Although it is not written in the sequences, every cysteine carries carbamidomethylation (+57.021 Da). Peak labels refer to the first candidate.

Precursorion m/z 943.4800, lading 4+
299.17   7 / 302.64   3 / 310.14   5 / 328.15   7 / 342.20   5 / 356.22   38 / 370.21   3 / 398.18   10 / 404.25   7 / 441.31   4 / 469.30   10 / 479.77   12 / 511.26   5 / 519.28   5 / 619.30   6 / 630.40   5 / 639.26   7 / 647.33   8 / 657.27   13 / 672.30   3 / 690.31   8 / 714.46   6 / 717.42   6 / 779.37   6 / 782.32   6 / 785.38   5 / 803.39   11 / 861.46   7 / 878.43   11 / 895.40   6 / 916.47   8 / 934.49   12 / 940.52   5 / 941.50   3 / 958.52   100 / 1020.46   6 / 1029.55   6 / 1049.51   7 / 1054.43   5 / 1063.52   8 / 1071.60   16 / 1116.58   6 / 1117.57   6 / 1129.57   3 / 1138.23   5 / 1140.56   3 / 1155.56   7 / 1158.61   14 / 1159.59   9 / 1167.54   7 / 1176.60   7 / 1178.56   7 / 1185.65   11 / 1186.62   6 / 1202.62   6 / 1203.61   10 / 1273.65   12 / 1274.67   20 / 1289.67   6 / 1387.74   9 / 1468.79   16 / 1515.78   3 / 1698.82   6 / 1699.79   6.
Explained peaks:
y9	958.52
b3	356.22
y10	1071.60
y13	1468.79
b11-H2O	1158.61
internal PTEVDD	657.27
y9++	479.77
y11	1185.65
internal PWN	398.18
b4	469.30
y6	647.33
y8	861.46
internal EPT	328.15
b11	1176.60
y4	404.25
y15	1698.82
internal PWNL	511.26
y5	519.28
y9-H2O	940.52
internal LID	342.20
a4	441.31
y9-NH3	941.50
Putative IDs: {"IELLPSYSTATLIDEPTEVDDPWNLPTLQDSGIK": "90%"}
Mods: none
Molecular formula: C169H264N38O59
Theoretical neutral mass: 3769.8826 Da
Intensity explained: 52%
Precursor neutral mass: 3769.891 Da
Stretches of unproven order: I1-L3, P5-T11, L12-V19, P22-W23, T27-L28, S31-K34

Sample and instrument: The sample was prepared from Homo sapiens. Sample details: strain: OVISE; material: cultured cells; genotype: ARID1A mutant with tet-inducible wild-type ARID1A; treatment: vehicle (DMSO); time: 96 h; medium: RPMI 1640 with 10% fetal calf serum. The protein sample was treated with trypsin for digestion. MS/MS fragmentation: HCD.